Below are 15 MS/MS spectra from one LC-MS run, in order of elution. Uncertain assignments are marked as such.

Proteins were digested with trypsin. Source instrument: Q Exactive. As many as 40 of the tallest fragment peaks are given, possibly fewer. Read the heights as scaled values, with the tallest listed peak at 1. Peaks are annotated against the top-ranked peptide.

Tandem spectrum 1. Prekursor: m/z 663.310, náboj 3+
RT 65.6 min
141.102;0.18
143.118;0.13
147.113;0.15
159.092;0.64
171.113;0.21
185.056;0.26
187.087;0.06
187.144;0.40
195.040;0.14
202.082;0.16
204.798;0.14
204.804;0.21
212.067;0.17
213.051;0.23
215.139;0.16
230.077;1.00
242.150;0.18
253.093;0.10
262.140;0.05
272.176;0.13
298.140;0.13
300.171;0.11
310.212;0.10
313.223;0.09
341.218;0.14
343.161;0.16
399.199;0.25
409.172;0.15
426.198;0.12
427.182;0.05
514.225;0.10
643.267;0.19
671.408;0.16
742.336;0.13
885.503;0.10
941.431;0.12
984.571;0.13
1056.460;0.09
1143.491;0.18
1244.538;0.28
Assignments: 147.113 y1, 262.140 y2, 399.199 y3, 514.225 y4, 643.267 y5, 742.336 y6, 941.431 y8, 1056.460 y9, 1143.491 y10, 1244.538 y11, 230.077 b2, 343.161 b3, 212.067 b2-18, 213.051 b2-17, 426.198 b4-18, 427.182 b4-17, 202.082 a2, 187.144 internal LT-28, 215.139 internal LT, 253.093 internal DH, 272.176 internal LW-28, 300.171 internal LW, 159.092 imm W
Assignment: DNLTLWTSDAQVEDHDK with an M+1 precursor
Est. probability: 99%
Measured neutral mass: 1986.908 Da (M+1 peak)

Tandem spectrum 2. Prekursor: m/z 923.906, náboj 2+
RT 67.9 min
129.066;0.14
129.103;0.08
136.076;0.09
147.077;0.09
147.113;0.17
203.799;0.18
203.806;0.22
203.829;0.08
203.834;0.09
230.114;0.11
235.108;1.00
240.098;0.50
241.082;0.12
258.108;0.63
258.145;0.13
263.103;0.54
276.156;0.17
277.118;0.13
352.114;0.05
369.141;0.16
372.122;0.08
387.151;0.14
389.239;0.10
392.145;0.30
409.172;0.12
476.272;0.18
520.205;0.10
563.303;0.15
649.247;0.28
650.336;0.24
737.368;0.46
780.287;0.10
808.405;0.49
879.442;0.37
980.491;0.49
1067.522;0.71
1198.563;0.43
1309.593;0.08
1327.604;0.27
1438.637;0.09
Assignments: 147.113 y1, 276.156 y2, 389.239 y3, 476.272 y4, 563.303 y5, 650.336 y6, 737.368 y7, 808.405 y8, 879.442 y9, 980.491 y10, 1067.522 y11, 1198.563 y12, 1327.604 y13, 263.103 b2, 392.145 b3, 520.205 b4, 649.247 b5, 780.287 b6, 129.103 y1-18, 258.145 y2-18, 1309.593 y13-18, 1438.637 y14-17, 235.108 a2, 230.114 internal AAS, 240.098 internal EQ-18, 258.108 internal EQ, 277.118 internal FE, 369.141 internal EQE-18, 387.151 internal EQE
Assignment: DFEQEMSTAASSSSLEK
Est. probability: 99%
Measured neutral mass: 1845.797 Da | Cleavage: one end was not made by the enzyme

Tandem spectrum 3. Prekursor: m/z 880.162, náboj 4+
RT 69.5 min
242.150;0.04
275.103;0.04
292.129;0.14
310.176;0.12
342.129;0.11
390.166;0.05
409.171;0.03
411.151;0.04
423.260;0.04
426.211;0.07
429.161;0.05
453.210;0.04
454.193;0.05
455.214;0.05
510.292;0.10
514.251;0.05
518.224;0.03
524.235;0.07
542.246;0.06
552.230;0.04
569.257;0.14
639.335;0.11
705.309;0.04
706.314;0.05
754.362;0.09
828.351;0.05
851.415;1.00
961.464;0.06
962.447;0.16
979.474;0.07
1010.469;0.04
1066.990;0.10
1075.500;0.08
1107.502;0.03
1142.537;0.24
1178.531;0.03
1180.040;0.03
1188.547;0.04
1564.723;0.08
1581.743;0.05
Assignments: -
Assignment: not identified
Measured neutral mass: 3516.619 Da

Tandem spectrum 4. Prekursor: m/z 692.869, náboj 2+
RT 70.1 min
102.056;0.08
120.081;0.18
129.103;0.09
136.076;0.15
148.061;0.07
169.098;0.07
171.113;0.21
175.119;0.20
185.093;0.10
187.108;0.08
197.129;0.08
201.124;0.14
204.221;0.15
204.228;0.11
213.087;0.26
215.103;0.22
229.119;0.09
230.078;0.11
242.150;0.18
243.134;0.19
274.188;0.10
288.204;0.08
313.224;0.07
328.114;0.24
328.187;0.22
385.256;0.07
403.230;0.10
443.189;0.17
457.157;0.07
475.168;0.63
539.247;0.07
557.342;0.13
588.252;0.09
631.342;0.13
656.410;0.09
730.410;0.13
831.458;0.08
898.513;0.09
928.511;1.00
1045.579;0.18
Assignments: -
Assignment: no reliable match
Measured neutral mass: 1383.723 Da

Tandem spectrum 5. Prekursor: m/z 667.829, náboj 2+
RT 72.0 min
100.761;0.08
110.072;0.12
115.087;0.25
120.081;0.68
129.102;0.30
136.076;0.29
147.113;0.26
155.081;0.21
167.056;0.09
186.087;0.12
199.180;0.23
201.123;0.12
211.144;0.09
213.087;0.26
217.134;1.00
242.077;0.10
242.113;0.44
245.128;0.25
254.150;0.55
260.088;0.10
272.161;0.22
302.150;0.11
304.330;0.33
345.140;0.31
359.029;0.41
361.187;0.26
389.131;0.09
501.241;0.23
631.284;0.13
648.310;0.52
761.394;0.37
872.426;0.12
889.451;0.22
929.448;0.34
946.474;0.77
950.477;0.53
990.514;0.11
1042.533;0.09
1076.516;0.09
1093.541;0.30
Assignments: 345.140 y3, 501.241 y4, 648.310 y5, 761.394 y6, 889.451 y7, 946.474 y8, 1093.541 y9, 242.113 b3, 990.514 b9, 631.284 y5-17, 872.426 y7-17, 929.448 y8-17, 1076.516 y9-17, 155.081 internal GP, 186.087 internal GQ, 213.087 internal PD, 217.134 internal PF-28, 245.128 internal PF, 302.150 internal GPF, 120.081 imm F
Assignment: SGPFGQIFRPDN
Est. probability: 99%
Measured neutral mass: 1333.643 Da | Cleavage: one end was not made by the enzyme

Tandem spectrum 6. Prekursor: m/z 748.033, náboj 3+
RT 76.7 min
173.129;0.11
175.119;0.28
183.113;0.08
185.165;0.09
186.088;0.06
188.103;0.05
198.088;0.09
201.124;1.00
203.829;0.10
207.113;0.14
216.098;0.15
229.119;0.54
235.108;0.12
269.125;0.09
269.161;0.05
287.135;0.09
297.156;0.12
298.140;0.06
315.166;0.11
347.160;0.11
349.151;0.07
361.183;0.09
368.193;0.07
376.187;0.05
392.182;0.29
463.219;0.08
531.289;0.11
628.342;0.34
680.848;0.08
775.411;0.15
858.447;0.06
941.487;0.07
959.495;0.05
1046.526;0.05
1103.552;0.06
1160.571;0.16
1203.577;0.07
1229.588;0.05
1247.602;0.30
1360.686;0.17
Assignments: 175.119 y1, 361.183 y3, 531.289 y5, 628.342 y6, 229.119 b2, 392.182 b3, 287.135 y2-17, 201.124 a2, 315.166 internal LSGG
Assignment: DLYQNVVLSGGSTM(+15.99)MPGIGER with an M+2 precursor
Est. probability: 45%
Competing matches: DLYQNVVLSGGSTMM(+15.99)PGIGER with an M+2 precursor (35%)
Measured neutral mass: 2241.077 Da (M+2 peak)

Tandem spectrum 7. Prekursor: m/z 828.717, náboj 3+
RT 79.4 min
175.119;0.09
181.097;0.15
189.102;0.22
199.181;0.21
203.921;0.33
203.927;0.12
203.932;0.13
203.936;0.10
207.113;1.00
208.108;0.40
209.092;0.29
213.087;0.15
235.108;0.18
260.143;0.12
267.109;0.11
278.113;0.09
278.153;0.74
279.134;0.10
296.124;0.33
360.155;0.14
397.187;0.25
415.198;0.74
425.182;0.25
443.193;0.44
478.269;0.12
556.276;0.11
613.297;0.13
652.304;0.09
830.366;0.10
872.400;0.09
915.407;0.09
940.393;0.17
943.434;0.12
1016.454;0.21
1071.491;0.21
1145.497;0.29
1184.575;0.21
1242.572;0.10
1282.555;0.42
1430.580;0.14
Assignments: 278.153 y2, 478.269 y4, 915.407 y7, 1016.454 y8, 1145.497 y9, 1282.555 y10, 260.143 y2-18, 208.108 b2-18, 209.092 b2-17, 296.124 b3-17, 443.193 b4-17, 556.276 b5-17, 613.297 b6-17, 872.400 b8-18, 943.434 b9-18, 1071.491 b11-18, 1184.575 b12-18, 1242.572 prec(2+), 207.113 internal SF-28, 235.108 internal SF, 267.109 internal HE, 278.113 internal YN
Assignment: QPSFLGMEAAGIHETC(+57.02)YNSIMK
Est. probability: 90%
Measured neutral mass: 2483.129 Da | Cleavage: one end was not made by the enzyme

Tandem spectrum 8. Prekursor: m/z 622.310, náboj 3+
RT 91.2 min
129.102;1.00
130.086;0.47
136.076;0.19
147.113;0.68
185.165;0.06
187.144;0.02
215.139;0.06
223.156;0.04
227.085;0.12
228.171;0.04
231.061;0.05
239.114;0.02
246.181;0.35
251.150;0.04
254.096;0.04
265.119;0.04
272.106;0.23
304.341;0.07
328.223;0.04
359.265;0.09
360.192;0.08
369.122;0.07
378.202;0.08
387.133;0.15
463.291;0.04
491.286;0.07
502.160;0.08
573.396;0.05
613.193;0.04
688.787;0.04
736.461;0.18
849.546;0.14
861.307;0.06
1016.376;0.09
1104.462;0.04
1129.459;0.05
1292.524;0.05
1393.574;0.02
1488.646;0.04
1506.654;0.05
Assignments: 147.113 y1, 246.181 y2, 359.265 y3, 573.396 y5, 736.461 y6, 849.546 y7, 272.106 b2, 387.133 b3, 502.160 b4, 1016.376 b8, 1129.459 b9, 1292.524 b10, 1393.574 b11, 1506.654 b12, 129.102 y1-18, 130.086 y1-17, 228.171 y2-18, 254.096 b2-18, 369.122 b3-18, 613.193 b5-18, 861.307 b7-18, 1488.646 b12-18, 187.144 internal TL-28, 215.139 internal TL, 223.156 internal HL-28, 231.061 internal DD, 239.114 internal TH, 251.150 internal HL, 265.119 internal YT, 328.223 internal TLI, 360.192 internal LYT-18, 378.202 internal LYT, 491.286 internal LYTL, 136.076 imm Y
Assignment: C(+39.99)KDDEFTHLYTLIVK
Est. probability: 75%
Measured neutral mass: 1863.908 Da

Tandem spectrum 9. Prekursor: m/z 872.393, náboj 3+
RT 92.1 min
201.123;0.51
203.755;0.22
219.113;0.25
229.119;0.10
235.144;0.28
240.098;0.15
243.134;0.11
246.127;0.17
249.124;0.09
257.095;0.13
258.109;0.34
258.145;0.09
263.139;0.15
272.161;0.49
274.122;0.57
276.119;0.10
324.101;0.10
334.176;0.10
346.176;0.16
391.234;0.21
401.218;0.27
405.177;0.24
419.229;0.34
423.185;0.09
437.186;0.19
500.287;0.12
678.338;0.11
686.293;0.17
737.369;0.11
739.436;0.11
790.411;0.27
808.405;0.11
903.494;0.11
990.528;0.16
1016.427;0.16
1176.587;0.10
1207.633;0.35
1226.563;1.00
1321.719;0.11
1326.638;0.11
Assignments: 737.369 y7, 808.405 y8, 274.122 b2, 437.186 b3, 258.145 y2-18, 246.127 a2
Assignment: LC(+57.02)YVALDFEQEMNTAASSSSLEK and a sodium ion in place of a proton (+21.982 Da), position not fixed by the fragments
Est. probability: 40%
Measured neutral mass: 2614.157 Da

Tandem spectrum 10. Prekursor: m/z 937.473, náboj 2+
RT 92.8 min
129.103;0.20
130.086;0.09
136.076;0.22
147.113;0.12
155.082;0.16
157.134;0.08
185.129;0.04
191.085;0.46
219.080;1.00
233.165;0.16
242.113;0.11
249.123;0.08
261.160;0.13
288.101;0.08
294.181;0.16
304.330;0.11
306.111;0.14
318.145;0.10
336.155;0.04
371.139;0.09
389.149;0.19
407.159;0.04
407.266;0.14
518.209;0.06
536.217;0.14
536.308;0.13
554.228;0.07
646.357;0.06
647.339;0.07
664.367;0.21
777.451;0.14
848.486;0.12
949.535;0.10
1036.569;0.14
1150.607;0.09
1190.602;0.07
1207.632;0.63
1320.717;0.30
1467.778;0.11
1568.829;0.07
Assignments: -
Assignment: unidentified
Measured neutral mass: 1872.931 Da

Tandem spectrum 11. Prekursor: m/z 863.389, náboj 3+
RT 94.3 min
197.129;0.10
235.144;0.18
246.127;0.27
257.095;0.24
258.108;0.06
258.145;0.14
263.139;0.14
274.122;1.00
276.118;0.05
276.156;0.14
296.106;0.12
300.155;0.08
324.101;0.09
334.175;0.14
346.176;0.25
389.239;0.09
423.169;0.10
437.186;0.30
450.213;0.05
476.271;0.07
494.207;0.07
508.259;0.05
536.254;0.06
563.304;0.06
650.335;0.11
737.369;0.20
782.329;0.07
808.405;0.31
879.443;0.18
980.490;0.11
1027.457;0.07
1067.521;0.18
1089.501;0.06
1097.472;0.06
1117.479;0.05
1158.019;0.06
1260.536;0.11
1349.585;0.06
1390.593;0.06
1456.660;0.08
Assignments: 276.156 y2, 389.239 y3, 476.271 y4, 563.304 y5, 650.335 y6, 737.369 y7, 808.405 y8, 879.443 y9, 980.490 y10, 1067.521 y11, 1349.585 y13, 1158.019 y21(2+), 274.122 b2, 437.186 b3, 536.254 b4, 1390.593 b11, 258.145 y2-18, 246.127 a2, 508.259 a4, 235.144 internal YV-28, 258.108 internal EQ, 263.139 internal YV, 296.106 internal C(+57.02)Y-28, 300.155 internal ALD, 324.101 internal C(+57.02)Y, 334.175 internal YVA, 423.169 internal C(+57.02)YV, 494.207 internal C(+57.02)YVA
Assignment: LC(+57.02)YVALDFEQEMSTAASSSSLEK + a sodium ion in place of a proton (+21.982 Da) (site open)
Est. probability: 90%
Measured neutral mass: 2587.145 Da

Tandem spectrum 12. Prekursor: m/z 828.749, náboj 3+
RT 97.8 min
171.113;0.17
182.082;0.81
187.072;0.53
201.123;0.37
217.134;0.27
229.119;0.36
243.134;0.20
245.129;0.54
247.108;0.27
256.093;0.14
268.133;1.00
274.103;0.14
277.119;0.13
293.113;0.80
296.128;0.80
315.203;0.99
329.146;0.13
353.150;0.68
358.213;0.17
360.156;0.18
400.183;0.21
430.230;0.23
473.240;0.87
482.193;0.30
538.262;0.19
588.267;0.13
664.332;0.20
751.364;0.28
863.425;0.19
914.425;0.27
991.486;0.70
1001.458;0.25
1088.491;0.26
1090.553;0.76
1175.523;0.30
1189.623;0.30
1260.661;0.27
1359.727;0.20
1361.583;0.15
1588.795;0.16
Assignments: 182.082 y1, 538.262 b5, 863.425 b8, 991.486 b9, 1090.553 b10, 1189.623 b11, 1260.661 b12, 1359.727 b13, 1588.795 b15, 293.113 y2-18, 329.146 internal VND, 358.213 internal PFI, 360.156 internal DPF, 400.183 internal AVND, 473.240 internal DPFI
Assignment: ASLEHPEVQVVAVNDPFIDLEY
Est. probability: 90%
Measured neutral mass: 2483.225 Da | Cleavage: one end was not made by the enzyme

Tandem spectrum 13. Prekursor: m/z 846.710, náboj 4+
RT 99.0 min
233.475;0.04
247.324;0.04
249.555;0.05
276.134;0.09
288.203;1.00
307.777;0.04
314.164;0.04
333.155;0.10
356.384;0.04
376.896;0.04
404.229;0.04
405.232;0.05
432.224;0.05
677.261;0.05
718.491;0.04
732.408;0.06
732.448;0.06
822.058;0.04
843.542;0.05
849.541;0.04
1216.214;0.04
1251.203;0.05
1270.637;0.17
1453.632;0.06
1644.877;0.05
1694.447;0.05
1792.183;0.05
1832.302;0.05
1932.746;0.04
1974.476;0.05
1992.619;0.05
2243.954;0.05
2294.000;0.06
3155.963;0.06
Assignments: 288.203 y2, 276.134 b2, 333.155 b3, 432.224 b4, 404.229 a4
Assignment: FQGVKPDVVGEGTHFIIPWVQRPIMFDIR with an M+2 precursor
Est. probability: 60%
Measured neutral mass: 3382.811 Da (M+2 peak)

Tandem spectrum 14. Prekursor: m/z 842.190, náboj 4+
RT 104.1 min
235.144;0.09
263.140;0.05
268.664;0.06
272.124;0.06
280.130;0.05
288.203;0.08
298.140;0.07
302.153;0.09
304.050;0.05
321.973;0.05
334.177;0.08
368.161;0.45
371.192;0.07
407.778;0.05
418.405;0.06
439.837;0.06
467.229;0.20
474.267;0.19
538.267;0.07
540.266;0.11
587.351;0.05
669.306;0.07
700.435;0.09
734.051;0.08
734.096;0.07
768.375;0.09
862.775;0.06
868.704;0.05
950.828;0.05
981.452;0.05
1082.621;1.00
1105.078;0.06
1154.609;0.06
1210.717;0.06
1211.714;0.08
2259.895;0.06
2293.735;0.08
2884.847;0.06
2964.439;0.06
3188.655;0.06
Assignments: 288.203 y2, 474.267 y4, 587.351 y5, 700.435 y6, 1082.621 y10, 1210.717 y11, 368.161 b3, 467.229 b4, 538.267 b5, 669.306 b6, 768.375 b7, 235.144 internal YV-28, 263.140 internal YV, 280.130 internal PEA-18, 298.140 internal PEA, 302.153 internal VAM, 334.177 internal YVA, 540.266 internal PEAEL, 1211.714 y11 13C
Assignment: GFYVAMVSTTVETNNPEAELKPGLDLLGEIR with an M+2 precursor
Est. probability: 35%
Competing matches: GFYVAMVSTTVETN(+0.98)NPEAELKPGLDLLGEIR with an M+1 precursor (30%); GFYVAMVSTTVETNN(+0.98)PEAELKPGLDLLGEIR with an M+1 precursor (25%)
Measured neutral mass: 3364.731 Da (M+2 peak)

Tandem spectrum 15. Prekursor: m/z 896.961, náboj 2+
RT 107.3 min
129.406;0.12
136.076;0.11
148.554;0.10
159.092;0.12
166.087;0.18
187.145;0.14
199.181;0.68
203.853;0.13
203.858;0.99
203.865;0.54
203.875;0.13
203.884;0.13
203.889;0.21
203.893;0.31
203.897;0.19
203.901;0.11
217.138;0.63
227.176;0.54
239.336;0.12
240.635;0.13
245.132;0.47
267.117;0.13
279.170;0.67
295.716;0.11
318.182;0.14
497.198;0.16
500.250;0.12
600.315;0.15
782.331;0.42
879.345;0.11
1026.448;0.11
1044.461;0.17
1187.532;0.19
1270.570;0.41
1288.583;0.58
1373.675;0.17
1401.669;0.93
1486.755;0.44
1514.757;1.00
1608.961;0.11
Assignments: 166.087 y1, 279.170 y2, 245.132 b2, 1187.532 b10, 1288.583 b11, 1401.669 b12, 1514.757 b13, 1270.570 b11-18, 217.138 a2, 1373.675 a12, 1486.755 a13, 199.181 internal LL-28, 227.176 internal LL
Assignment: MLNEDELRDATLLIF
Est. probability: 90%
Measured neutral mass: 1791.907 Da | Cleavage: one end was not made by the enzyme